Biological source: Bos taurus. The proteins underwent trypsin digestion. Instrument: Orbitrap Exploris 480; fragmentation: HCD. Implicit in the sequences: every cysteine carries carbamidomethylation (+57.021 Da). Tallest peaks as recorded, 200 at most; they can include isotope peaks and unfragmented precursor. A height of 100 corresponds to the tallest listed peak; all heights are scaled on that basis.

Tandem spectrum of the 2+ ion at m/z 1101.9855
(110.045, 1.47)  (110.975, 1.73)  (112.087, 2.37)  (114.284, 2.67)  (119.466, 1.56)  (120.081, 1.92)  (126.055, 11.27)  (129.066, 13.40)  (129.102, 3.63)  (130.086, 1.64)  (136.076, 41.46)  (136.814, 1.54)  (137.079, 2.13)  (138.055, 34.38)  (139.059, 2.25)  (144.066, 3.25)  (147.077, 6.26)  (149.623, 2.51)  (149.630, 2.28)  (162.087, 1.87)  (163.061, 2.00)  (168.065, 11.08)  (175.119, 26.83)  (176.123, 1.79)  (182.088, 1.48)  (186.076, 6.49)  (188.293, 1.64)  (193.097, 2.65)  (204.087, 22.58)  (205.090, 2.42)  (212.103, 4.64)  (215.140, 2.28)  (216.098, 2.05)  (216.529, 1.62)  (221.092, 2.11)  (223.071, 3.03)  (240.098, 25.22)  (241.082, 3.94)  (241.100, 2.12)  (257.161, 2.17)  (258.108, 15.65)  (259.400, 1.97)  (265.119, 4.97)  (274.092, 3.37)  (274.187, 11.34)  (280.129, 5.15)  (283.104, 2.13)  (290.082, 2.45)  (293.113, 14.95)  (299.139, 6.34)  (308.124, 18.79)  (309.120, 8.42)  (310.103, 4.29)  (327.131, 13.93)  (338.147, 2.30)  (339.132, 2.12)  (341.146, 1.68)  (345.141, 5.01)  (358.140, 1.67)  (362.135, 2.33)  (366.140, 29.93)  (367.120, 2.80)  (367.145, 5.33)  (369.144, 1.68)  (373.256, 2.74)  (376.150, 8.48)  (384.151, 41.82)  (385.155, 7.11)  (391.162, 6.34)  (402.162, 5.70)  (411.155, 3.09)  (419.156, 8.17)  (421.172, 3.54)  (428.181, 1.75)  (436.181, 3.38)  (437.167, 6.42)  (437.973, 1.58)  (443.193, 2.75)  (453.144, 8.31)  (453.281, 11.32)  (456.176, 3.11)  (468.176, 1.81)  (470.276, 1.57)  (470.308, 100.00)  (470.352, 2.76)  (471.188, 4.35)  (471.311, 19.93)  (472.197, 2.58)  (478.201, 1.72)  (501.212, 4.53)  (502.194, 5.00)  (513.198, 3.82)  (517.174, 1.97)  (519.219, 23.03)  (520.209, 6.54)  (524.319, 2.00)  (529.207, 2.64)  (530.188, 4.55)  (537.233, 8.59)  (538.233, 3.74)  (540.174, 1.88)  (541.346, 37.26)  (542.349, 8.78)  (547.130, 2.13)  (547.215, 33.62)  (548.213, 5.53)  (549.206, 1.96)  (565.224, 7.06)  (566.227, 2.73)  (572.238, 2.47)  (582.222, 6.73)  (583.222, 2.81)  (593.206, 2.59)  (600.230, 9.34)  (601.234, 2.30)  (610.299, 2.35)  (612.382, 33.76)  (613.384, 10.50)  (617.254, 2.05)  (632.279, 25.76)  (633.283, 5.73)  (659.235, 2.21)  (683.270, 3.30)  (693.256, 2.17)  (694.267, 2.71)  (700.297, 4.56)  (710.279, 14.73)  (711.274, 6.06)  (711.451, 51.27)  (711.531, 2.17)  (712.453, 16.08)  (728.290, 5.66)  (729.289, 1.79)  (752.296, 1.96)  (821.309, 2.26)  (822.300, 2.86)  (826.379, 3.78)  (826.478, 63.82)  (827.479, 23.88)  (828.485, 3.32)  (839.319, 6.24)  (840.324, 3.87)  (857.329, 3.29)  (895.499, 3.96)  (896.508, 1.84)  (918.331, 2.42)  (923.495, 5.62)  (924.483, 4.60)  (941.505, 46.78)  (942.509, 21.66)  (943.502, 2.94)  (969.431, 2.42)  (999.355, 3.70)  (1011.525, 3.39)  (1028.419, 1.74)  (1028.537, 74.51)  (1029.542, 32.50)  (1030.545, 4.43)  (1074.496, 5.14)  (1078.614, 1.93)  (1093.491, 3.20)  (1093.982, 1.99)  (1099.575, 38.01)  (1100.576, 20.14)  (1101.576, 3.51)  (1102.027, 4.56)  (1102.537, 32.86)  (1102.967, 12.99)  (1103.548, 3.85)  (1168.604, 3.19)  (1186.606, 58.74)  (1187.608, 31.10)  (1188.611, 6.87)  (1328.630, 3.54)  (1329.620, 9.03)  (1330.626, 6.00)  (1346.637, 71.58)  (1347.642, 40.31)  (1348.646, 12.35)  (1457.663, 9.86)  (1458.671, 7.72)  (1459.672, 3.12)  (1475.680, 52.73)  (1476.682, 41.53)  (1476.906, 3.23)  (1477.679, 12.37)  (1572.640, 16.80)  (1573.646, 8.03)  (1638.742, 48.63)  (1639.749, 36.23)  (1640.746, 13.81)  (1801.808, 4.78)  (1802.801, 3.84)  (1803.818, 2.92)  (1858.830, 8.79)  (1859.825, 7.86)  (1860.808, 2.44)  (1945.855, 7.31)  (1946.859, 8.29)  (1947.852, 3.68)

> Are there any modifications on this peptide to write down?
Yes, the peptide has deamidation on N12.

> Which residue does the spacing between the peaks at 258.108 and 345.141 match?
The gap is 87.033, which matches serine (S), residue mass 87.032.

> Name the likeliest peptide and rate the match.
EQSGYYECSASN(deam)DVAAPVVR [0.99]

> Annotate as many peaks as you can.
y1: 175.12
y2: 274.19
y3: 373.26
y4: 470.31
y5: 541.35
y6: 612.38
y7: 711.45
y8: 826.48
y9: 941.51
y10: 1028.54
y11: 1099.58
y12: 1186.61
y13: 1346.64
y14: 1475.68
y15: 1638.74
y16: 1801.81
y17: 1858.83
y18: 1945.86
b2: 258.11
b3: 345.14
b4: 402.16
b5: 565.22
b6: 728.29
b7: 857.33
y2-NH3: 257.16
y4-NH3: 453.28
y5-NH3: 524.32
y9-H2O: 923.50
y9-NH3: 924.48
y12-H2O: 1168.60
y13-H2O: 1328.63
y13-NH3: 1329.62
y14-H2O: 1457.66
b2-H2O: 240.10
b2-NH3: 241.08
b3-H2O: 327.13
b4-H2O: 384.15
b5-H2O: 547.22
b6-H2O: 710.28
b7-H2O: 839.32
b8-H2O: 999.36
a5: 537.23
a6: 700.30
internal GY-CO: 193.10
internal QS: 216.10
internal GY: 221.09
internal YE-CO: 265.12
internal EC: 290.08
internal YE: 293.11
internal SGY: 308.12
internal QSGY: 436.18
internal YEC: 453.14
internal YYE: 456.18
internal SGYY: 471.19
internal GYYE: 513.20
internal YECS: 540.17
imm(R-NH3): 112.09
imm(Y): 136.08
imm(Y) isotope: 137.08
y1 isotope: 176.12
b2-H2O isotope: 241.10
b4-H2O isotope: 385.16
y4 isotope: 471.31
a5 isotope: 538.23
y5 isotope: 542.35
b5 isotope: 566.23
y6 isotope: 613.38
y7 isotope: 712.45
b6 isotope: 729.29
y8 isotope: 827.48
y8 2nd isotope: 828.49
b7-H2O isotope: 840.32
y9 isotope: 942.51
y10 isotope: 1029.54
y10 2nd isotope: 1030.55
y11 isotope: 1100.58
y11 2nd isotope: 1101.58
y12 isotope: 1187.61
y12 2nd isotope: 1188.61
y13-NH3 isotope: 1330.63
y13 isotope: 1347.64
y13 2nd isotope: 1348.65
y14-H2O isotope: 1458.67
y14-H2O 2nd isotope: 1459.67
y14 isotope: 1476.68
y14 2nd isotope: 1477.68
y15 isotope: 1639.75
y15 2nd isotope: 1640.75
y16 isotope: 1802.80
y16 2nd isotope: 1803.82
y17 isotope: 1859.83
y18 isotope: 1946.86
y18 2nd isotope: 1947.85

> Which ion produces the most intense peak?
The peak at m/z 470.308 belongs to y4, i.e. the last 4 residues (PVVR), charge 1+.

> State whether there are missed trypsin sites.
No, none.